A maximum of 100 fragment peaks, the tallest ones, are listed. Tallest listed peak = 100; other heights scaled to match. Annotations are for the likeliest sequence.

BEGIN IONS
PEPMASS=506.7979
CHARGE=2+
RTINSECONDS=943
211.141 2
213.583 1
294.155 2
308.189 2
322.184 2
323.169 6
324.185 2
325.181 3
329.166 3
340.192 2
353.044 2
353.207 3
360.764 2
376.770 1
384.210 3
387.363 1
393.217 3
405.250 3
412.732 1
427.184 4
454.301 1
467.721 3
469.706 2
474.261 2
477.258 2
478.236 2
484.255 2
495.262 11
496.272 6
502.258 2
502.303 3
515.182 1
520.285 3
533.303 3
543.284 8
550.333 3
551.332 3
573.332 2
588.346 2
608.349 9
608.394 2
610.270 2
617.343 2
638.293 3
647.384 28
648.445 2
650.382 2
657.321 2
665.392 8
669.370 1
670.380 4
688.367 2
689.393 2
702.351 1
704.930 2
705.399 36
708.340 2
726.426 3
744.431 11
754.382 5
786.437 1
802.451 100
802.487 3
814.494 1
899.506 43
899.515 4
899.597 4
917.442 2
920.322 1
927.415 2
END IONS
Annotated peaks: 495.26 -> y4, 608.35 -> y5, 705.40 -> y6, 353.21 -> y6 2+, 802.45 -> y7, 899.51 -> y8, 211.14 -> b2, 405.25 -> b4, 477.26 -> y4-H2O, 478.24 -> y4-NH3, 688.37 -> y6-NH3, 393.22 -> y7-NH3 2+, 502.30 -> int. PPPLP, 550.33 -> int. PLPNK, 647.38 -> int. PPLPNK
ID: IPPPLPNKH [80%]
Measured neutral mass: 1011.581 Da

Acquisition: This sample is of Bos taurus origin. The protease used was trypsin. Instrument used: timsTOF Pro.